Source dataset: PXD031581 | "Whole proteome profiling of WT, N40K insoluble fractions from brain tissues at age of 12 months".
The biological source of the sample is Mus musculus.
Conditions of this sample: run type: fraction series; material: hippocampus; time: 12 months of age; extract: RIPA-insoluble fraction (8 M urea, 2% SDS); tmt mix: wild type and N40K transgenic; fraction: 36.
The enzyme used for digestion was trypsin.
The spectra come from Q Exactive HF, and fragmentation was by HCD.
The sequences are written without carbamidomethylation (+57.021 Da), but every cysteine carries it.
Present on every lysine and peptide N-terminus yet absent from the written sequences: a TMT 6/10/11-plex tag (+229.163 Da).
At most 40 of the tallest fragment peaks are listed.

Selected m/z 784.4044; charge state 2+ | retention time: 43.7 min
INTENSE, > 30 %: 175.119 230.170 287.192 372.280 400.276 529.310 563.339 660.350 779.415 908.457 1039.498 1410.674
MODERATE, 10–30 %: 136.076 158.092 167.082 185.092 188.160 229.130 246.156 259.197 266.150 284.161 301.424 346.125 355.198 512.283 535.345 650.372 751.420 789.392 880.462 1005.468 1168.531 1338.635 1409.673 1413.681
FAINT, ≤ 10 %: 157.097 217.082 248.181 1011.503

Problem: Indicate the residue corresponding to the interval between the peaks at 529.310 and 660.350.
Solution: Delta = 131.040; match: methionine (M) (residue mass 131.040).

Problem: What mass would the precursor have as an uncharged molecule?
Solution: First m/z − 1.00728, then × 2: 1566.794 Da.

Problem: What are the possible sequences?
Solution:
1) GIYSEEMPSVAR (0.99)

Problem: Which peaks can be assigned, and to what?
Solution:
mz,ion
175.119,y1
908.457,b6
287.192,b1
230.170,whole tag
372.280,a2
660.350,y6
400.276,b2
779.415,b5
1039.498,b7
563.339,b3
529.310,y5
880.462,a6
1168.531,y10
259.197,a1
512.283,y5-NH3
789.392,y7
185.092,internal PS
167.082,internal PS-H2O
650.372,b4
158.092,y1-NH3
284.161,internal PSV
1005.468,y9
266.150,internal PSV-H2O
229.130,y2-NH3
751.420,a5
346.125,internal SEE
246.156,y2
355.198,internal PSVA
136.076,imm Y
535.345,a3
157.097,internal PS-CO
1011.503,a7
217.082,internal SE